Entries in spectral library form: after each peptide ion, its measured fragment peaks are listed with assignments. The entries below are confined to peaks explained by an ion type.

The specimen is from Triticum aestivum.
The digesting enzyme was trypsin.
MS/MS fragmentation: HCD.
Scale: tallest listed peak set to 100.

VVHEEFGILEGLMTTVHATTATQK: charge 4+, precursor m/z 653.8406
110.072 47 (H immonium), 120.081 79 (F immonium), 129.103 63 (y1-18), 130.087 27 (y1-17), 143.119 29 (int. GI-28), 147.113 44 (y1), 171.113 19 (int. GI), 171.150 11 (a2), 173.129 14 (int. TV-28), 199.145 20 (b2)
201.125 18 (int. TV), 215.140 49 (int. LE-28), 243.134 36 (int. LE), 258.147 14 (y2-17), 267.111 12 (int. HE), 300.157 19 (int. LEG), 336.204 14 (b3), 429.232 13 (y8^2), 465.244 12 (b4), 579.810 24 (y11^2)
594.288 20 (b5), 631.331 11 (y6-18), 636.328 16 (y12-18^2), 645.328 29 (y12^2), 649.351 15 (y6), 702.381 13 (y7-18), 720.391 33 (y7), 730.385 42 (y14^2), 741.355 19 (b6), 785.898 14 (y15-18^2)
794.905 22 (y15^2), 798.380 100 (b7), 840.419 14 (y8-17), 851.441 12 (y16^2), 857.452 56 (y8), 883.471 19 (a8), 911.464 73 (b8), 956.514 18 (y9), 1057.570 17 (y10), 1158.619 19 (y11)
1160.596 12 (b22-18^2)
Confidence in the match: confident, 99%

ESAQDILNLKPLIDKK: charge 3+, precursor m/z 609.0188
129.102 100 (y1-18), 130.087 14 (y1-17), 131.081 13 (int. SA-28), 147.113 27 (y1), 159.077 8 (int. SA), 183.149 6 (int. PL-28), 189.087 22 (a2), 199.072 28 (b2-18), 200.104 20 (int. AQ), 200.139 9 (int. LN-28)
201.124 18 (int. DI-28), 211.144 12 (int. PL), 217.082 11 (b2), 228.135 23 (int. LN), 229.118 16 (int. DI), 242.187 8 (int. LK), 244.094 15 (int. QD), 244.130 9 (int. DK), 257.198 9 (y2-18), 270.109 14 (b3-18)
275.208 51 (y2), 287.136 18 (int. SAQ), 315.130 16 (int. AQD), 324.230 6 (int. PLI), 341.218 13 (int. ILN), 342.202 6 (int. DIL), 357.177 7 (int. QDI), 357.229 6 (y6^2), 390.235 15 (y3), 398.167 7 (b4-18)
439.257 16 (int. PLID), 456.245 9 (int. DILN), 503.321 8 (y4), 513.195 17 (b5-18), 534.843 14 (y9^2), 591.385 24 (y10^2), 647.926 12 (y11^2), 695.448 12 (y6-18), 705.441 24 (y12^2), 713.457 85 (y6)
760.959 27 (y13-17^2), 769.469 7 (y13^2), 804.992 6 (y14^2), 841.552 25 (y7), 954.636 13 (y8), 1051.660 5 (y9-17), 1068.678 21 (y9), 1181.765 13 (y10)
Confidence in the match: confident, 99%

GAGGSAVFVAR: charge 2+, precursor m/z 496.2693
115.050 6 (int. GG), 120.081 100 (F immonium), 129.066 58 (b2), 158.093 9 (a3), 171.114 8 (int. AV), 175.119 44 (y1), 184.072 10 (int. GGS-18), 186.087 19 (b3), 202.082 15 (int. GGS), 219.151 7 (int. VF-28)
229.130 11 (y2-17), 246.156 18 (y2), 247.145 7 (int. VF), 273.120 7 (int. AGGS), 312.132 9 (b5-18), 318.182 7 (int. AVF), 330.143 6 (b5), 345.227 14 (y3), 383.168 9 (b6-18), 487.753 17 (precursor-17^2)
492.294 100 (y4), 591.363 76 (y5), 662.401 56 (y6), 749.431 39 (y7), 806.454 26 (y8), 863.475 90 (y9)
Confidence in the match: confident, 99%

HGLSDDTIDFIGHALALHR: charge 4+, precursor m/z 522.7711
110.072 93 (H immonium), 120.081 99 (F immonium), 158.094 11 (y1-17), 167.094 16 (a2), 175.120 79 (y1), 187.145 11 (int. TI-28), 195.088 59 (b2), 201.124 14 (int. LS), 215.140 11 (int. TI), 229.120 13 (int. ID)
233.164 24 (int. FI-28), 235.108 39 (int. DF-28), 261.161 12 (int. FI), 263.104 38 (int. DF), 266.126 13 (int. GHA), 308.173 30 (b3), 312.179 16 (y2), 377.195 14 (b4-18), 395.206 13 (b4), 409.245 30 (y7^2)
425.265 12 (y3), 437.756 45 (y8^2), 494.298 28 (y9^2), 496.304 30 (y4), 510.230 32 (b5), 567.832 35 (y10^2), 607.249 12 (b6-18), 609.386 48 (y5), 625.257 54 (b6), 625.351 48 (y11^2)
680.424 100 (y6), 708.299 54 (b7-18), 726.305 64 (b7), 874.505 80 (y8), 987.589 14 (y9)
Confidence in the match: confident, 99%

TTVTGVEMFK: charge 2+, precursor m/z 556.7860
120.081 100 (F immonium), 129.103 92 (y1-18), 130.087 94 (y1-17), 147.113 60 (y1), 175.106 31 (a2), 185.093 74 (b2-18), 203.103 43 (b2), 284.162 18 (b3-18), 294.181 33 (y2), 425.222 23 (y3)
554.263 21 (y4), 811.402 73 (y7), 910.465 34 (y8)
Confidence in the match: confident, 99%